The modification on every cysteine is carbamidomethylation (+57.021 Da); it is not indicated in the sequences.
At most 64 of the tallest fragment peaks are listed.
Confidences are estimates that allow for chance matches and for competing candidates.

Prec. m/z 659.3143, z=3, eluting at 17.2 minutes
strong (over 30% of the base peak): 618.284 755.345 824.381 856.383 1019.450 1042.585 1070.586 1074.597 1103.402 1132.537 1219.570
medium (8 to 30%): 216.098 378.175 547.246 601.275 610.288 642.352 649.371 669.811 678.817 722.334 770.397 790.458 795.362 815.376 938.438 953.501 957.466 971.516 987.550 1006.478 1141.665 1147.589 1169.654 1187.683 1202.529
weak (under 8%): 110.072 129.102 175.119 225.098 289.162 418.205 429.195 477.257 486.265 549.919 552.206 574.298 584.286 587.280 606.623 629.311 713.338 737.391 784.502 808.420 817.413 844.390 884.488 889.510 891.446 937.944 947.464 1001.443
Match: TGGLGFSHSLYTHAEEGGR [0.99]
Mods: none
Molecular formula: C85H126N26O29
Calculated mass: 1974.9184 Da
Matched intensity: 49%
Protein: Peptidase M16C associated domain-containing protein (PPAR00522_LOCUS9137, A0A7S0UV25)
Measured neutral mass: 1974.921 Da
Residues whose order the peaks leave open: G5-F6
Annotated peaks:
y(11) 1219.570
y(9) 1019.450
y(8) 856.383
y(6) 618.284
y(10) 1132.537
y(15) 2+ 824.381
y(7) 755.345
y(12) 2+ 678.817
y(13) 2+ 722.334
y(5) 547.246
y(15)-H2O 2+ 815.376
y(12)-H2O 2+ 669.811
y(7) 2+ 378.175
y(11) 2+ 610.288
b(3) 216.098
y(18) 2+ isotope 938.438
y(4) 418.205
y(18) 2+ 937.944
y(9)-H2O 1001.443
y(17) 3+ 606.623
y(3) 289.162
b(9) 844.390
internal-SH 225.098
Imm-H 110.072
y(1) 175.119

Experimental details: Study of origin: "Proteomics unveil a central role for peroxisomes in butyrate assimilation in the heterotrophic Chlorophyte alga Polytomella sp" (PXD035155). Sample origin: Polytomella sp. SAG 198.80. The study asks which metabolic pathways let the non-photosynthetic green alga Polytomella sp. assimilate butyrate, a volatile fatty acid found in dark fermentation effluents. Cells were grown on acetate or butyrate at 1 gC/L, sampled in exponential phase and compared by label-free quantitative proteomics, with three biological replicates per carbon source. Recorded for this sample: strain: SAG 198.80; material: cells; medium: HBP medium with butyrate (1 gC/L); time: exponential growth phase. The peptides come from proteins digested with trypsin. Acquisition was done on Q Exactive HF.